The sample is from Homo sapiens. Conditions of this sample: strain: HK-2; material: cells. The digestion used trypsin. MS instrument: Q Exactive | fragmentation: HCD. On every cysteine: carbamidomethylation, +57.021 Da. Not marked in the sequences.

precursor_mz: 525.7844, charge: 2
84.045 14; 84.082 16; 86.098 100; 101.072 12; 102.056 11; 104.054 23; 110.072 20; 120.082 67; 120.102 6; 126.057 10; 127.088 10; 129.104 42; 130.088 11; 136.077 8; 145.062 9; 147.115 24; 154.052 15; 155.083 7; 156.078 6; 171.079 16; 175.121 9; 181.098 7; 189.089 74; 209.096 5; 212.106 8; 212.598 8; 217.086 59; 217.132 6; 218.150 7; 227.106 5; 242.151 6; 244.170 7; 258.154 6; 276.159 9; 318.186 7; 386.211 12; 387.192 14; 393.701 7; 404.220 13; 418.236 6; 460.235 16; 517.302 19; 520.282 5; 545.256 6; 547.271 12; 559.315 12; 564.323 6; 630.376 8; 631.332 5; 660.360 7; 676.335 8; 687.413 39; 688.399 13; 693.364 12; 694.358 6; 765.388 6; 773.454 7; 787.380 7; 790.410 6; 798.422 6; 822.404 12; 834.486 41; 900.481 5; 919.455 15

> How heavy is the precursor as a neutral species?
Computed: 1049.554 Da. Method: (m/z − 1.00728) × 2.

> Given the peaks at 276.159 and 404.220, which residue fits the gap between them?
Observed 128.061, residue mass 128.059, matched to glutamine (Q).

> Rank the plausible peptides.
SEFGLIQEK
P(correct): 99%

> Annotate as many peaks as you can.
E-H2O immonium (84.045), K-NH3 immonium (84.082), L/I immonium (86.098), Q immonium (101.072), E immonium (102.056), F immonium (120.082), y1-H2O (129.104), y1-NH3 (130.088), y1 (147.115), a2 (189.089), b2 (217.086), IQ internal (242.151), y2 (276.159), FGL internal (318.186), y3-H2O (386.211), y3-NH3 (387.192), y3 (404.220), y4 (517.302), y6 (687.413), y7 (834.486)

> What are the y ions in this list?
y1, y2, y3, y4, y6 and y7.

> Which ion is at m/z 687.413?
m/z 687.413: y6, the last 6 residues (GLIQEK), charge 1+.